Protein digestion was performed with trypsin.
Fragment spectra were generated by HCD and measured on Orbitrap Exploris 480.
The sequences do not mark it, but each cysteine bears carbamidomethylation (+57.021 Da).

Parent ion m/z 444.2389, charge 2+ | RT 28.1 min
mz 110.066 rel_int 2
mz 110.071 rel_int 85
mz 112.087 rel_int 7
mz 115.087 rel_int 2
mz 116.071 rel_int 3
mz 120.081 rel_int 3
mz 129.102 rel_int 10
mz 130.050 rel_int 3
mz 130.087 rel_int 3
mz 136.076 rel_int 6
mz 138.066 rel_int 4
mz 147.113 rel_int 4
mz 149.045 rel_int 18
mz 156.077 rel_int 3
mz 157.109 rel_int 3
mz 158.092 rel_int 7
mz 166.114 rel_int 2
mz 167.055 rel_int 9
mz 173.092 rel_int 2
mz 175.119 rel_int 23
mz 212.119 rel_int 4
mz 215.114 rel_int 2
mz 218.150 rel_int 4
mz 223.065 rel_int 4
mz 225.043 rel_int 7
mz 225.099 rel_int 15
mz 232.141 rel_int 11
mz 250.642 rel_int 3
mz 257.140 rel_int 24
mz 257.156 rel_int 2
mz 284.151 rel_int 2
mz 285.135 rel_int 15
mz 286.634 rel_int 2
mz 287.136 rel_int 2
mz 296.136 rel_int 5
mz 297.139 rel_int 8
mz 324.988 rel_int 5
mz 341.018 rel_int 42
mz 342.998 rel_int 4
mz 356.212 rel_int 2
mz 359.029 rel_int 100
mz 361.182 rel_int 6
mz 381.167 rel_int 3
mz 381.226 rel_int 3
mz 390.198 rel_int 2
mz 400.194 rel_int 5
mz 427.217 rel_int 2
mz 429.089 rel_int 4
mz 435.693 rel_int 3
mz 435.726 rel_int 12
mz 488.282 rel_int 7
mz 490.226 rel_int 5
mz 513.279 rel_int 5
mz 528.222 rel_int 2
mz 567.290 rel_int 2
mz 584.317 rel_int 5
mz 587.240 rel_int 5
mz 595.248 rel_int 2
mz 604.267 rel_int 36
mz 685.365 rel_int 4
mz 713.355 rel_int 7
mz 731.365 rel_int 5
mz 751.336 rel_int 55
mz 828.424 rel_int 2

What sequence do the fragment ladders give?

Converting the precursor at m/z 444.2389 (2+) to neutral mass gives 886.463 Da.

From the C-terminus, the y series, with water plus one proton (19.018) as its origin:
y1 175.119: +156.101 = R
y ion 488.282: +313.163 = a stretch of undetermined residues
y ion 731.365: +243.083 = possibly D + Q, or E + N, or G + W
What is left from the last y ion to MH+: 156.11 = R

b series, read from the N-terminus, beginning at a proton (1.007):
b ion 400.194: +399.187 = a stretch of undetermined residues
b ion 513.279: +113.085 = L/I
b ion 584.317: +71.038 = A
b ion 713.355: +129.038 = E
MH+ less water exceeds the last b ion by 156.10, corresponding to R

The steps fix R[gap 243.083]LAER, where a mass stands for residues that they leave open. L stands for leucine or isoleucine, which have the same mass.

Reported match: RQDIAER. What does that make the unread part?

The gap of 243.083 is QD, calculated 243.086.
Total: 886.462 Da calculated, 886.463 Da from the precursor.

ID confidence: highly likely
Ion assignments: 112.087 imm(R-NH3); 157.109 y1-H2O+; 158.092 y1-NH3+; 175.119 y1+; 257.140 b4++; 284.151 b5-NH3++; 287.136 y2-NH3+; 400.194 b3+; 435.726 prec-NH3++; 488.282 y4+; 513.279 b4+; 567.290 b5-NH3+; 584.317 b5+; 685.365 a6+; 713.355 b6+; 731.365 y6+